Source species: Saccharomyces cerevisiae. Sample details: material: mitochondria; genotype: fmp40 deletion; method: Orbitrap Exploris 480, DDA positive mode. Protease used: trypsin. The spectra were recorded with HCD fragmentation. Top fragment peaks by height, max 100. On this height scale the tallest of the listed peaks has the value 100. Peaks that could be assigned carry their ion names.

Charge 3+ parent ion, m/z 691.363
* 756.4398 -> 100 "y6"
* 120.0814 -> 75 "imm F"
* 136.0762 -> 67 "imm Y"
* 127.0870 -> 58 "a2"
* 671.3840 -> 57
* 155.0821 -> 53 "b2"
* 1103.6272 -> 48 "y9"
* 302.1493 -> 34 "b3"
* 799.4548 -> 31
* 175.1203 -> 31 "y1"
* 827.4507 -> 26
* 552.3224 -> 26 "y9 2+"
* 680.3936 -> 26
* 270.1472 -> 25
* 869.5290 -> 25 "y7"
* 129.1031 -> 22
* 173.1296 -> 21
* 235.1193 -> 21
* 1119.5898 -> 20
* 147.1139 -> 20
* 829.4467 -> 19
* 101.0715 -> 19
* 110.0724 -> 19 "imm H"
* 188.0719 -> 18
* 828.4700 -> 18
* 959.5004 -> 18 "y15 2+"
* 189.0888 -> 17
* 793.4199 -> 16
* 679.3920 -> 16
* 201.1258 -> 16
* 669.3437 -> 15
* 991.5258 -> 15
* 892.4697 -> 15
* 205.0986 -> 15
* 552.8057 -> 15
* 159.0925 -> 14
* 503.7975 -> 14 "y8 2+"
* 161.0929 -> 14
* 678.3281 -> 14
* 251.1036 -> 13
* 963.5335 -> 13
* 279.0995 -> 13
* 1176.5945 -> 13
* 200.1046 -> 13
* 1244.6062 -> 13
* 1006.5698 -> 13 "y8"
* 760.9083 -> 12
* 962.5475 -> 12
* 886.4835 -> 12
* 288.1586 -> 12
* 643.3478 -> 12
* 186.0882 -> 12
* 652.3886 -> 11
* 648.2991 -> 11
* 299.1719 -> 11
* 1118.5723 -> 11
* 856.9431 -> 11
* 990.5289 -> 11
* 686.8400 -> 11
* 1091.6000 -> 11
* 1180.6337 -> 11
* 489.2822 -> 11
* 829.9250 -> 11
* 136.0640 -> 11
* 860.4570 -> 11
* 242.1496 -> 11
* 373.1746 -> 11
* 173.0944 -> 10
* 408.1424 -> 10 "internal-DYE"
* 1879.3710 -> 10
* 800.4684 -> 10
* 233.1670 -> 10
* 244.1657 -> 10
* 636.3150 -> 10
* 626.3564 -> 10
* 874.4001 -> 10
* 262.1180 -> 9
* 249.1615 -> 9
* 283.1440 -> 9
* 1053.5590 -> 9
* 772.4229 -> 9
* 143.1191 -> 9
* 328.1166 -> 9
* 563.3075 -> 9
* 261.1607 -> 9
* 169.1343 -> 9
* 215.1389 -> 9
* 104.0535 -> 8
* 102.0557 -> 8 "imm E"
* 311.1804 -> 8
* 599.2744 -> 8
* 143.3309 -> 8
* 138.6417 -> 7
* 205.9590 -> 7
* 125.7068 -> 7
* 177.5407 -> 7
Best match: GPFIDYEFPHLPNELKR (high, 90%)
Modifications: none | Molecular formula: C98H142N24O26 | Theoretical neutral mass: 2071.0527 Da | Share of listed intensity explained: 36% | From protein: Cytochrome c mitochondrial import factor CYC2 (CYC2, P38909) | Protein positions: 176-192 | Order not shown by the fragments: G1-P2, I4-F8, P12-K16